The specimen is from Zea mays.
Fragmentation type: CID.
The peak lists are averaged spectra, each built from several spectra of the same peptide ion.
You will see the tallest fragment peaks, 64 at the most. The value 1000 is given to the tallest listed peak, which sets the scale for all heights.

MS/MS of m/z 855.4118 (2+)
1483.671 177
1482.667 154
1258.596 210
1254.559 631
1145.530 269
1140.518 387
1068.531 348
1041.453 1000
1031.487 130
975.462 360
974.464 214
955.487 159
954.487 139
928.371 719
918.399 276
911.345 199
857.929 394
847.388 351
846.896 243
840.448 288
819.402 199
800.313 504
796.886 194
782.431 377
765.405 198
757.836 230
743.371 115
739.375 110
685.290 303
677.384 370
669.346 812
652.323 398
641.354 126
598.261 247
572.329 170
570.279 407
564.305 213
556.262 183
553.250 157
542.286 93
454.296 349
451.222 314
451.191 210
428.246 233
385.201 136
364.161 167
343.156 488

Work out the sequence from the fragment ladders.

The precursor m/z of 855.4118 at charge 2+ translates to a neutral mass of 1708.809 Da.

From the C-terminus, the y series, with water plus one proton (19.018) as its origin:
y 364.161: +345.143 = a gap, not read here
y 451.191: +87.030 = S
y 598.261: +147.070 = F
y 685.290: +87.029 = S
y 800.313: +115.023 = D
y 928.371: +128.058 = Q
y 1041.453: +113.082 = L/I
y 1140.518: +99.065 = V
y 1254.559: +114.041 = N
y 1482.667: +228.108 = a gap consistent with D + L/I, or E + V, or M + P
Step from the last y ion to MH+: 227.15 = a gap consistent with A + R, or K + V

From the N-terminus, the b series, with one proton (1.007) as its origin:
b 343.156: +342.149 = a gap, not read here
b 570.279: +227.123 = a gap consistent with A + R, or L/I + N, or Q + V
b 669.346: +99.067 = V
b 782.431: +113.085 = L/I

b 343.156 plus y 1482.667 differs from the neutral mass plus two protons by 115.00 = D
b 343.156 plus y 1254.559 differs from the neutral mass plus two protons by 113.11 = L/I

So far the sequence reads <227.15>DLNVLQDSFS<345.143>, with masses in place of the unread parts. Mass does not tell L from I, so L stands for either.

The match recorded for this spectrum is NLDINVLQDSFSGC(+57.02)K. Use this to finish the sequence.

Gap 227.15 -> NL (227.127)
Gap 345.143 -> GC(+57.02)K (345.147)
Its calculated mass is 1708.809 Da, and the precursor gives 1708.809.

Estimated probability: 99%
Labelled peaks:
  364.161 y3 +GC(+57.02)K
  451.191 y4 +S
  598.261 y5 +F
  685.290 y6 +S
  800.313 y7 +D
  928.371 y8 +Q
  1041.453 y9 +L
  1140.518 y10 +V
  1254.559 y11 +N
  1482.667 y13 +DI
  343.156 b3 +NLD
  570.279 b5 +IN
  669.346 b6 +V
  782.431 b7 +L
  911.345 y8-NH3
  553.250 b5-NH3
  652.323 b6-NH3
  765.405 b7-NH3
  542.286 a5
  641.354 a6
  1483.671 y13 isotope